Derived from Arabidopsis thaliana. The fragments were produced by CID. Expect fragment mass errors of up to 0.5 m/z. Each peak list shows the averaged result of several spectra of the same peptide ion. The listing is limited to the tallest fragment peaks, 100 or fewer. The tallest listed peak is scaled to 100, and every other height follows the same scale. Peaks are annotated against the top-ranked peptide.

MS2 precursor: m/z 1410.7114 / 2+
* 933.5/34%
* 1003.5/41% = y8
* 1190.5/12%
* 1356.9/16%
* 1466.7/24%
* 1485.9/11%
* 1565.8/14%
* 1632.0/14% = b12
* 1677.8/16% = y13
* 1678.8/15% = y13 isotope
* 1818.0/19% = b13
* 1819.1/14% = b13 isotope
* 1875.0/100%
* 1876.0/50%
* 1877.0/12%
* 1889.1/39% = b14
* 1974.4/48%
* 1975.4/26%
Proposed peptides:
- (+304.21)-VLESDVPVLVEFWAPWC(+57.02)GPC(+57.02)R | toss-up, 60%
- other | toss-up, 40%